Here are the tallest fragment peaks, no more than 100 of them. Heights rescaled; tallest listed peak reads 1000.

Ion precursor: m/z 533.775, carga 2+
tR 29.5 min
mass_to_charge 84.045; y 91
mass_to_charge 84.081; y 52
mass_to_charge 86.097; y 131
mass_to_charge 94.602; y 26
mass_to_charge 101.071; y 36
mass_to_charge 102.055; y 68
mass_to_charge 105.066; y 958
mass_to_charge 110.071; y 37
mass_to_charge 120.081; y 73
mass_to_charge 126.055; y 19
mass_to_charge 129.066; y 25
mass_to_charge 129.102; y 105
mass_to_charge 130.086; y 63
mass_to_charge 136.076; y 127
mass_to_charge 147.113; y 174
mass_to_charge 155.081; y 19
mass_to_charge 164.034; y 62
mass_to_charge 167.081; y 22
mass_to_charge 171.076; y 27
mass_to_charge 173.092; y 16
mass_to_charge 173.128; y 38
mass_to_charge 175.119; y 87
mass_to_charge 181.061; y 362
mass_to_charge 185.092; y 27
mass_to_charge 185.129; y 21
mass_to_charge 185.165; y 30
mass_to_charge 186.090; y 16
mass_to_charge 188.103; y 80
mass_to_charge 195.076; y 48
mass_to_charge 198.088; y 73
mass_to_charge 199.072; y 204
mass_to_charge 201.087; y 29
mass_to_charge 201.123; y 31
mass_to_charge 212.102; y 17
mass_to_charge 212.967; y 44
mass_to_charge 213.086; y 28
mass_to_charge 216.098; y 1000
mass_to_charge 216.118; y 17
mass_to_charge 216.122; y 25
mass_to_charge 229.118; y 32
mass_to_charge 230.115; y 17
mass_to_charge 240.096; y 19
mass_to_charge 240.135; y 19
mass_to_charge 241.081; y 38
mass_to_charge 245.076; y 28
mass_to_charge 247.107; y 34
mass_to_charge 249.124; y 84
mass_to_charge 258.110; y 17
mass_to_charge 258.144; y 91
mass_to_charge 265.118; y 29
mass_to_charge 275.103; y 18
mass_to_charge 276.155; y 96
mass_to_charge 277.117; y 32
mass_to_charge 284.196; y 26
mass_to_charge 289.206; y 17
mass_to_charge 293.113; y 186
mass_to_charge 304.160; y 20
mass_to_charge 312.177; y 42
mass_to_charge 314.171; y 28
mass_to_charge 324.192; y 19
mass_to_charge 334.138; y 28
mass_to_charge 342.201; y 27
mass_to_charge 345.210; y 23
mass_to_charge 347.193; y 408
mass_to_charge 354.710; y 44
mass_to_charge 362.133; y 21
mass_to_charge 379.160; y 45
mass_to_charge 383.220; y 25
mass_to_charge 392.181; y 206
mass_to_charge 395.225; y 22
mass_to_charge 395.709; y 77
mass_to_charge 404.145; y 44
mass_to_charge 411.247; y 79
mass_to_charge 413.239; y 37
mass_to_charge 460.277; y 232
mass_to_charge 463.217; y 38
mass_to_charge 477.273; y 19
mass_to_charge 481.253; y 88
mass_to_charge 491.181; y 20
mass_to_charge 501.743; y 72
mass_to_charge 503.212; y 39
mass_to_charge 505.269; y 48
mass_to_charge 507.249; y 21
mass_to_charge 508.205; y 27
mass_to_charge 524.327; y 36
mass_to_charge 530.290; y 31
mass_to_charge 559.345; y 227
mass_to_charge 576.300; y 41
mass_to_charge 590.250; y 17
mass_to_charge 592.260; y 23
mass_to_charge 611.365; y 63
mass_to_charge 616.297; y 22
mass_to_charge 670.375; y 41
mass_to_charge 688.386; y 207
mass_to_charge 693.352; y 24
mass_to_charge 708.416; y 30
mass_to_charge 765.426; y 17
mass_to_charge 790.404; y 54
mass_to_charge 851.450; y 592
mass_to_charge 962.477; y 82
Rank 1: SQYEVIAEK
Reliability: very strong
PTMs: none
Chemical formula: C47H75N11O17
Calculated monoisotopic mass: 1065.5342 Da
Share of listed intensity explained: 61%
Cleavages seen: 7 of 8
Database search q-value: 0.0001
Annotated peaks: y1 147.113; y2 276.155; y3 347.193; y4 460.277; y5 559.345; y6 688.386; y7 851.450; b2 216.098; b3 379.160; b4 508.205; y1-H2O 129.102; y1-NH3 130.086; y2-H2O 258.144; y6-H2O 670.375; y8-NH3 962.477; y8-H2O++ 481.253; b2-H2O 198.088; b2-NH3 199.072; b3-NH3 362.133; b4-NH3 491.181; b5-NH3 590.250; a2 188.103; internal AE-CO 173.092; internal IA 185.129; internal AE 201.087; internal EV-CO 201.123; internal EV 229.118; internal YE-CO 265.118; internal YE-H2O 275.103; internal VIA 284.196; internal YE 293.113; internal IAE 314.171; internal EVI-H2O 324.192; internal EVI 342.201; internal YEV 392.181; internal EVIA 413.239; internal YEVI 505.269; immonium E-H2O 84.045; immonium K-NH3 84.081; immonium L/I 86.097; immonium Q 101.071; immonium E 102.055; immonium Y 136.076

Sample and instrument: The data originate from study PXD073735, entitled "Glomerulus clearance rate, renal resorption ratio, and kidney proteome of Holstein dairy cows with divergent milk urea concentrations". Organism: Bos taurus. Recorded for this sample: strain: German Holstein; material: kidney cortex and medulla; medium: total mixed ration, 15% crude protein. Digest: trypsin. Note that the instrument was Q Exactive HF.